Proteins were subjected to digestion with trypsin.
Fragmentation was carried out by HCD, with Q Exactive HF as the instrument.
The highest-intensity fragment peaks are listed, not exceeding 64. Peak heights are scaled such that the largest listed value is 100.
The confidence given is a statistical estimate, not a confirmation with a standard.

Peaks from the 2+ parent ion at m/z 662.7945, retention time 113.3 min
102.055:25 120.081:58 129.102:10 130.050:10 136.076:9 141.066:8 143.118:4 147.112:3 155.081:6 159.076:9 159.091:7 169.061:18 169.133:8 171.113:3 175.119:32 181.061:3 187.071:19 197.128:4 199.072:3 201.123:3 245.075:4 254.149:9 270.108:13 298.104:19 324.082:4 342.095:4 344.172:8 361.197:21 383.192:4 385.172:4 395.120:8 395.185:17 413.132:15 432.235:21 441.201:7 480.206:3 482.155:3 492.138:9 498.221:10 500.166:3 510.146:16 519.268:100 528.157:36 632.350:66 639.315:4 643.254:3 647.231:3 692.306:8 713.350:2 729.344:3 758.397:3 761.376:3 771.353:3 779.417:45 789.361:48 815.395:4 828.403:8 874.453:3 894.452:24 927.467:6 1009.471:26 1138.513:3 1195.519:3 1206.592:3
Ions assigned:
m/z 175.119: y1
m/z 361.197: y2
m/z 432.235: y3
m/z 519.268: y4
m/z 632.350: y5
m/z 779.417: y6
m/z 894.452: y7
m/z 1009.471: y8
m/z 1138.513: y9
m/z 187.071: b2
m/z 344.172: y2-NH3
m/z 169.061: b2-H2O
m/z 298.104: b3-H2O
m/z 413.132: b4-H2O
m/z 528.157: b5-H2O
m/z 102.055: a1
m/z 159.076: a2
m/z 201.123: internal-LS
m/z 245.075: internal-ED
m/z 120.081: imm. F
m/z 159.091: imm. W
Sequence: EGEDDFLSAWR
Conf.: 0.99
Not ruled out: none found
Modified residues: none | Calculated mass: 1323.5731 Da | Mass error: +1.0 ppm | Matched intensity: 66% | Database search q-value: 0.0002 | Precursor neutral mass: 1323.574 Da